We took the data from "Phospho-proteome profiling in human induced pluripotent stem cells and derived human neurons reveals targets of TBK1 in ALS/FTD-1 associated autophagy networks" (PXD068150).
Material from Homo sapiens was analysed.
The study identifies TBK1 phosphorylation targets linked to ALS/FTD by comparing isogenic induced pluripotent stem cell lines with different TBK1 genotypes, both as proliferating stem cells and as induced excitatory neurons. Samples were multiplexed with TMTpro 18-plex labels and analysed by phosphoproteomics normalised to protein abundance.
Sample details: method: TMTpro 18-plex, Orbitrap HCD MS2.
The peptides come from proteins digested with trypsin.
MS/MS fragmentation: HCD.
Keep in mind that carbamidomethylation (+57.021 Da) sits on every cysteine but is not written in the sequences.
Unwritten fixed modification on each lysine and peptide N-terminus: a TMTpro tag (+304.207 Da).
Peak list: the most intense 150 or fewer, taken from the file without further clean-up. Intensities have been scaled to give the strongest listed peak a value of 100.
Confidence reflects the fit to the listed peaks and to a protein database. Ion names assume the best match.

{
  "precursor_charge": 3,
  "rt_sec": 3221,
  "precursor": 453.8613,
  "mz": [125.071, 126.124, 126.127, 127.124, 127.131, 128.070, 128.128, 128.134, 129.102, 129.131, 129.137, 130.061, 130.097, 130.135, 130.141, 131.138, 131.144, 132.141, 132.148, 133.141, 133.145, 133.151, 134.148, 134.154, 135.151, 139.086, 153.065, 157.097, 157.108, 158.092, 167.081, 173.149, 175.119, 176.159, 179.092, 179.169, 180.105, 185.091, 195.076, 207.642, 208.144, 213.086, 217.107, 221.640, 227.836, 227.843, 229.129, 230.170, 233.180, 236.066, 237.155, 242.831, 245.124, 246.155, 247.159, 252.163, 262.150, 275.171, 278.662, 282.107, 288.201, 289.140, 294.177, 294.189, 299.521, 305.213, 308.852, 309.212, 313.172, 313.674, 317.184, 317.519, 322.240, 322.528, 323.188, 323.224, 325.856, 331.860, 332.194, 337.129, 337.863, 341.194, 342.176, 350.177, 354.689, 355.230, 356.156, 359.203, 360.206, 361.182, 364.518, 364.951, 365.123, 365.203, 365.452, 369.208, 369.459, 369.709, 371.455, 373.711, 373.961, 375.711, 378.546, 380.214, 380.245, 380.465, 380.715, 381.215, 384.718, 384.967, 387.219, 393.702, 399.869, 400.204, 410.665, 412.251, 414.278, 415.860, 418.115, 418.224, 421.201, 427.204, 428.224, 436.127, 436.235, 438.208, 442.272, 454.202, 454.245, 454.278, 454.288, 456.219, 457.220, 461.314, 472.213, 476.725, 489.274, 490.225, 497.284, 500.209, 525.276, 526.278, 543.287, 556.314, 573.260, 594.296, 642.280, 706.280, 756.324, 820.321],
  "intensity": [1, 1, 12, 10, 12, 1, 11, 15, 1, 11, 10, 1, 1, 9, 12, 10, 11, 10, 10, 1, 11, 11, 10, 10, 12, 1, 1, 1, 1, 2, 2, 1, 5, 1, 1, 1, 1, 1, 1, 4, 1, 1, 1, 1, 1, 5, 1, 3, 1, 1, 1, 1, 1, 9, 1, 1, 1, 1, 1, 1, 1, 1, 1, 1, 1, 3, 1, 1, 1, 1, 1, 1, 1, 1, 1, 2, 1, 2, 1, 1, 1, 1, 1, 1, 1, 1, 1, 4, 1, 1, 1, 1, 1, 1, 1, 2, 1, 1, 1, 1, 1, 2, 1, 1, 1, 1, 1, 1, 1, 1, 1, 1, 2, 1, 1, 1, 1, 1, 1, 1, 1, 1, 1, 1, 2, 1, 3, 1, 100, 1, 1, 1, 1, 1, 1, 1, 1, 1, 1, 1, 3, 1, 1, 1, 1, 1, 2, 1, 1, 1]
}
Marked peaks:
126.12	reporter ion
126.13	reporter ion
127.12	reporter ion
127.13	reporter ion
128.13	reporter ion
128.13	reporter ion
129.13	reporter ion
129.14	reporter ion
130.14	reporter ion
130.14	reporter ion
131.14	reporter ion
131.14	reporter ion
132.14	reporter ion
132.15	reporter ion
133.14	reporter ion
133.15	reporter ion
133.15	reporter ion
134.15	reporter ion
134.15	reporter ion
135.15	reporter ion
157.11	y_1-18
158.09	y_1-17
175.12	y_1
221.64	b_1^2+
229.13	y_2-17
246.16	y_2
247.16	y_2 13C
278.66	b_2^2+
305.21	tag ion
313.17	b_3-98^2+
313.67	b_3-98^2+ 13C
361.18	y_3
410.67	y_7-98^2+
414.28	a_1
421.20	parent-98^3+
442.27	b_1
472.21	y_4-18
490.23	y_4
556.31	b_2
573.26	y_5-64
706.28	b_3-17
820.32	y_7-98
ID: HNS[Phospho]M[Oxidation]EDAR (confident)
Molecular formula: C44[13C]7H84N15[15N]2O22PS
Calculated monoisotopic mass: 1358.5611 Da
Error: +0.7 ppm
Bond coverage: 6 of 7
Protein: Intraflagellar transport protein 140 homolog (IFT140, Q96RY7)
Measured neutral mass: 1358.562 Da